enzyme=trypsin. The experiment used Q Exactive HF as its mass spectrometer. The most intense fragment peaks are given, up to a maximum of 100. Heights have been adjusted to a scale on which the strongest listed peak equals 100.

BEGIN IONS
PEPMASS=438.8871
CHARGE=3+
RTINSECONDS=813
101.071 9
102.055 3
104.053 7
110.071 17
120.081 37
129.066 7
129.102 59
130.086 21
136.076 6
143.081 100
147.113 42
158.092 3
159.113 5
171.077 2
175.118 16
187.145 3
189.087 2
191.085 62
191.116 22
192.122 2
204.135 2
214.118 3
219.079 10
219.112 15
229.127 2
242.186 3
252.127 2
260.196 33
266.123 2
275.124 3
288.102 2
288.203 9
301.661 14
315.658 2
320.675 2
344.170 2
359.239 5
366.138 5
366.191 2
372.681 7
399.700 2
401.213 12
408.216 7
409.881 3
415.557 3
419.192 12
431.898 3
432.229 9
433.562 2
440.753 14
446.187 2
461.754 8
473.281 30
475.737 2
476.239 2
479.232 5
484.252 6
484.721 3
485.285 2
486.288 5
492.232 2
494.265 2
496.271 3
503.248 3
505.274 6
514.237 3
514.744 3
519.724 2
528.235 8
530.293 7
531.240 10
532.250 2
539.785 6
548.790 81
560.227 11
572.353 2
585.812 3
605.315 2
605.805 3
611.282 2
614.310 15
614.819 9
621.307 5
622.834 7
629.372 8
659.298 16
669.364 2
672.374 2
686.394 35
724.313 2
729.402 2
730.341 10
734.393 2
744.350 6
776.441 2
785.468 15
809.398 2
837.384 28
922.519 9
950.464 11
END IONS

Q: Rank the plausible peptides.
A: SMSEHRTPEIK, probability 99%

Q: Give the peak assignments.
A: E immonium = 102.055 | M immonium = 104.053 | H immonium = 110.071 | y1-H2O = 129.102 | y1-NH3 = 130.086 | y1 = 147.113 | a2 = 191.085 | b2 = 219.079 | y2-H2O = 242.186 | y2 = 260.196 | b3-H2O = 288.102 | y7++ = 440.753 | internal RTPE = 484.252 | y4 = 486.288 | y8-H2O++ = 496.271 | y8++ = 505.274 | b9-NH3++ = 519.724 | b9++ = 528.235 | y9-H2O++ = 539.785 | y9++ = 548.790 | y10++ = 614.310
Apparently also in the isolation window: AGQHHVGGVNAIR, charge 3, m/z 439.24; its peaks: b2 = 129.066 | y1 = 175.118 | y2 = 288.203 | y3 = 359.239 | y4 = 473.281 | b5 = 531.240 | y5 = 572.353 | y6 = 629.372 | y7 = 686.394 | b8 = 744.350 | y9 = 922.519